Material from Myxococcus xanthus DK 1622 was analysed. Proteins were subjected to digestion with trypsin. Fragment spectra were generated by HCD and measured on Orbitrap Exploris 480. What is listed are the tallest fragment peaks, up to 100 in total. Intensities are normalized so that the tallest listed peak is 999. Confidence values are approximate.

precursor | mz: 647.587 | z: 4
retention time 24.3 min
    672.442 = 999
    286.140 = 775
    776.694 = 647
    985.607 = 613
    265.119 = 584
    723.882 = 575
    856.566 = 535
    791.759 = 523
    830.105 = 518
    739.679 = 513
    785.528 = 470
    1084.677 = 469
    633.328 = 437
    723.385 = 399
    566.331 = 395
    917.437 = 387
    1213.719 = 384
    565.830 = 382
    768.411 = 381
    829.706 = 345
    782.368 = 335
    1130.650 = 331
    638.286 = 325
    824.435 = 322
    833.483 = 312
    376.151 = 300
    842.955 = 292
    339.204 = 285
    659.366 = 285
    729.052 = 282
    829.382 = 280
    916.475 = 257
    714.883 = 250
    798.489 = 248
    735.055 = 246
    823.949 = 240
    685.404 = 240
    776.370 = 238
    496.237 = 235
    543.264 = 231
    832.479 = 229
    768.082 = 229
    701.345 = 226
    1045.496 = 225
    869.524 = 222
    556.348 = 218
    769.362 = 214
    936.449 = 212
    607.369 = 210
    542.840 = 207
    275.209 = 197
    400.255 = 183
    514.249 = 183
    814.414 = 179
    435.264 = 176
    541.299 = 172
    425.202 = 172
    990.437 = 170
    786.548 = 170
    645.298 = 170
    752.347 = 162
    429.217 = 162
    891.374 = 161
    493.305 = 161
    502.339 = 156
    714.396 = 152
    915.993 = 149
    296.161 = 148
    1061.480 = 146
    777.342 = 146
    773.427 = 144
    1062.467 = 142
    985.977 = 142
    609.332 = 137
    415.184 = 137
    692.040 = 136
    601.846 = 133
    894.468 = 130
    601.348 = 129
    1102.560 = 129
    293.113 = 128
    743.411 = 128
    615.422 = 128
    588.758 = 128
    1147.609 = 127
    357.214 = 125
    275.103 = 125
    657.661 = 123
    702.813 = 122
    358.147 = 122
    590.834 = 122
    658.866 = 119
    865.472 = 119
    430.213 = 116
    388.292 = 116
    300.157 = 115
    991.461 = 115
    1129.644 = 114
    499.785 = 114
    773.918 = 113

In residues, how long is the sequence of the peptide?
It has 24 residues.

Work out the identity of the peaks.
275.209 -> y2, 286.140 -> b3, 300.157 -> internal-AVE, 388.292 -> y3, 415.184 -> internal-DAVE, 493.305 -> y9^2, 496.237 -> b5-H2O, 502.339 -> y4, 514.249 -> b5, 542.840 -> y10^2, 607.369 -> y11^2, 615.422 -> y5, 638.286 -> b12^2, 672.442 -> y6, 692.040 -> y19^3, 735.055 -> y20^3, 752.347 -> b14^2, 768.082 -> y21^3, 768.411 -> y21^3+i, 785.528 -> y7, 791.759 -> y22^3, 814.414 -> b23^3, 830.105 -> y23^3, 856.566 -> y8, 865.472 -> y16^2, 915.993 -> y17^2, 985.607 -> y9, 1084.677 -> y10, 1213.719 -> y11

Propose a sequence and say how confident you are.
#1 VDAVEDKTSSENVEVEALGINLKK, 0.90

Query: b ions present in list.
b3, b5, b12, b14 and b23.

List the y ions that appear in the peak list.
y2, y3, y4, y5, y6, y7, y8, y9, y10, y11, y16, y17, y19, y20, y21, y22 and y23.

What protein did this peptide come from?
Lon protease 2 (lon2, P36774), residues 136 to 159; it is shared, with other genes numbering 1.